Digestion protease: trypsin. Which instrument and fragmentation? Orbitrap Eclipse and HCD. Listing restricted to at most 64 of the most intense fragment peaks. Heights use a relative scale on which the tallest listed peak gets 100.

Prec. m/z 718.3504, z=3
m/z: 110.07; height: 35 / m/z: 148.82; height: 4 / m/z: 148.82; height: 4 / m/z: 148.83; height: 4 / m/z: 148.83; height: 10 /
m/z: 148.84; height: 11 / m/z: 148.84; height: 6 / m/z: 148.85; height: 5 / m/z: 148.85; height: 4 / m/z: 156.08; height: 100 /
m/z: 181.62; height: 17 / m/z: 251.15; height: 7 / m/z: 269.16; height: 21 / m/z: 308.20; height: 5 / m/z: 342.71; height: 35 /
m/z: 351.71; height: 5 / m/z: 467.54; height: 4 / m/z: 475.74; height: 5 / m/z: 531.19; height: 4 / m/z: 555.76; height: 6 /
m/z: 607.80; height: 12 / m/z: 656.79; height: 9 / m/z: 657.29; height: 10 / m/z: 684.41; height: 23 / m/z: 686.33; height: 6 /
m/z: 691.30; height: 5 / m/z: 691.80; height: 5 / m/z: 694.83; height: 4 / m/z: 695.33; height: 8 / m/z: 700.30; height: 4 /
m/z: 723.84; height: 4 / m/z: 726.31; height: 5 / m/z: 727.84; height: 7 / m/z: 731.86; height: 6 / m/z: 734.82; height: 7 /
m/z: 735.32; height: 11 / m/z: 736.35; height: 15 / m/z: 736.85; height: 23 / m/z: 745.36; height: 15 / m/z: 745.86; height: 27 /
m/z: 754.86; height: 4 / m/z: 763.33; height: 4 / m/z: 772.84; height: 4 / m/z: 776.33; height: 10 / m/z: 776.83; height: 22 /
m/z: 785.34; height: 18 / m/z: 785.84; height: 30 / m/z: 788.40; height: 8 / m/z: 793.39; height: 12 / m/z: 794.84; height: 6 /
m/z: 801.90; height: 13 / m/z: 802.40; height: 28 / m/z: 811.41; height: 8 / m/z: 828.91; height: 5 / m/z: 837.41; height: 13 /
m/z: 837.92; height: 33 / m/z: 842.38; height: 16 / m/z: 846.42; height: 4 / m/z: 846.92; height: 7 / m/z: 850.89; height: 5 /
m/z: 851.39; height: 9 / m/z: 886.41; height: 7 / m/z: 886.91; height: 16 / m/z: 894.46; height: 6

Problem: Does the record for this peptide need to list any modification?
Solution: Yes, it bears a TMTpro tag on the N-terminus, phosphorylation on S4 and carbamidomethylation on C7.

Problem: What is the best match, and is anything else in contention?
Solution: [+304.2071]-RGPS[+79.9663]PAC[+57.0215]SDSSTLALIH (99%)

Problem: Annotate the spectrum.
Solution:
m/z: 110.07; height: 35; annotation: imm. H / m/z: 148.82; height: 4; annotation: unknown / m/z: 148.82; height: 4; annotation: unknown / m/z: 148.83; height: 4; annotation: unknown / m/z: 148.83; height: 10; annotation: unknown /
m/z: 148.84; height: 11; annotation: unknown / m/z: 148.84; height: 6; annotation: unknown / m/z: 148.85; height: 5; annotation: unknown / m/z: 148.85; height: 4; annotation: unknown / m/z: 156.08; height: 100; annotation: y1 /
m/z: 181.62; height: 17; annotation: unknown / m/z: 251.15; height: 7; annotation: y2-H2O / m/z: 269.16; height: 21; annotation: y2 / m/z: 308.20; height: 5; annotation: b3^2 / m/z: 342.71; height: 35; annotation: b4-H3PO4^2 /
m/z: 351.71; height: 5; annotation: unknown / m/z: 467.54; height: 4; annotation: unknown / m/z: 475.74; height: 5; annotation: b6^2 / m/z: 531.19; height: 4; annotation: internal PAC[+57.0215]SD / m/z: 555.76; height: 6; annotation: b7^2 /
m/z: 607.80; height: 12; annotation: b9-H3PO4^2 / m/z: 656.79; height: 9; annotation: b9^2 / m/z: 657.29; height: 10; annotation: b9^2 M+1 / m/z: 684.41; height: 23; annotation: b4-H3PO4 / m/z: 686.33; height: 6; annotation: y13^2 /
m/z: 691.30; height: 5; annotation: b10-H2O^2 / m/z: 691.80; height: 5; annotation: b10-H2O^2 M+1 / m/z: 694.83; height: 4; annotation: b11-H3PO4^2 / m/z: 695.33; height: 8; annotation: unknown / m/z: 700.30; height: 4; annotation: b10^2 /
m/z: 723.84; height: 4; annotation: unknown / m/z: 726.31; height: 5; annotation: unknown / m/z: 727.84; height: 7; annotation: unknown / m/z: 731.86; height: 6; annotation: unknown / m/z: 734.82; height: 7; annotation: b11-H2O^2 /
m/z: 735.32; height: 11; annotation: b11-H2O^2 M+1 / m/z: 736.35; height: 15; annotation: unknown / m/z: 736.85; height: 23; annotation: unknown / m/z: 745.36; height: 15; annotation: b12-H3PO4^2 / m/z: 745.86; height: 27; annotation: unknown /
m/z: 754.86; height: 4; annotation: unknown / m/z: 763.33; height: 4; annotation: unknown / m/z: 772.84; height: 4; annotation: unknown / m/z: 776.33; height: 10; annotation: unknown / m/z: 776.83; height: 22; annotation: unknown /
m/z: 785.34; height: 18; annotation: b12-H2O^2 / m/z: 785.84; height: 30; annotation: b12-H2O^2 M+1 / m/z: 788.40; height: 8; annotation: unknown / m/z: 793.39; height: 12; annotation: unknown / m/z: 794.84; height: 6; annotation: unknown /
m/z: 801.90; height: 13; annotation: b13-H3PO4^2 / m/z: 802.40; height: 28; annotation: unknown / m/z: 811.41; height: 8; annotation: unknown / m/z: 828.91; height: 5; annotation: unknown / m/z: 837.41; height: 13; annotation: b14-H3PO4^2 /
m/z: 837.92; height: 33; annotation: unknown / m/z: 842.38; height: 16; annotation: unknown / m/z: 846.42; height: 4; annotation: unknown / m/z: 846.92; height: 7; annotation: unknown / m/z: 850.89; height: 5; annotation: b13^2 /
m/z: 851.39; height: 9; annotation: b13^2 M+1 / m/z: 886.41; height: 7; annotation: b14^2 / m/z: 886.91; height: 16; annotation: unknown / m/z: 894.46; height: 6; annotation: unknown